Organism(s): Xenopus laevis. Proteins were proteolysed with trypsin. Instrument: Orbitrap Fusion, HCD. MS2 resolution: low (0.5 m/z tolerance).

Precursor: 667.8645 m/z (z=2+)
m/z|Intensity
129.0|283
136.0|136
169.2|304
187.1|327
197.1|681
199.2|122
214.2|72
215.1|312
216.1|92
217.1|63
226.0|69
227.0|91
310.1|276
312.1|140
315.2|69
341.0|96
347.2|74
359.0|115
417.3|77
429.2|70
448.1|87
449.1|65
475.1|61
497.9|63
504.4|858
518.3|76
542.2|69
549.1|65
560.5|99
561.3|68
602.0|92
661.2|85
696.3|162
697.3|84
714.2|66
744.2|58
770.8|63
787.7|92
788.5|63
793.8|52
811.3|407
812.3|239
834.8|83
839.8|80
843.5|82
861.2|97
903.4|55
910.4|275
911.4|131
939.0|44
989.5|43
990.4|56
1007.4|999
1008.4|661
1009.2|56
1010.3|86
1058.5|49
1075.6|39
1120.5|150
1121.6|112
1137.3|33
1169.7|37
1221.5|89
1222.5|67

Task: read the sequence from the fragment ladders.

Precursor record: m/z 667.8645 | charge 2+ | neutral mass 1333.714 Da.

y series, read from the C-terminus, starting from water plus a proton (19.018):
y(n) 347.2: +328.2 = a gap (residues unknown)
y(n) 448.1: +100.9 = T
y(n) 549.1: +101.0 = T
y(n) 696.3: +147.2 = F
y(n) 811.3: +115.0 = D
y(n) 910.4: +99.1 = V
y(n) 1007.4: +97.0 = P
y(n) 1120.5: +113.1 = L/I
y(n) 1221.5: +101.0 = T
MH+ - last y ion: 113.2 = L/I

Putting the steps together: LTLPVDFTT[gap 328.2]. This is not a full sequence. Mass does not tell L from I, so L stands for either.

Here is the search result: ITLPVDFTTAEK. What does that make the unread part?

The gap of 328.2 is AEK, calculated 328.175.
Calculated mass 1333.713 Da; observed 1333.714 Da.

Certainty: firm
Annotation: 347.2 (y(3)); 448.1 (y(4)); 549.1 (y(5)); 696.3 (y(6)); 811.3 (y(7)); 910.4 (y(8)); 1007.4 (y(9)); 504.4 (y(9)(2+)); 1120.5 (y(10)); 1221.5 (y(11)); 215.1 (b(2)); 129.0 (y(1)-H2O); 989.5 (y(9)-H2O); 990.4 (y(9)-NH3); 197.1 (b(2)-H2O); 310.1 (b(3)-H2O); 187.1 (a(2)); 697.3 (y(6) 13C); 812.3 (y(7) 13C); 911.4 (y(8) 13C); 1008.4 (y(9) 13C); 1121.6 (y(10) 13C); 1222.5 (y(11) 13C)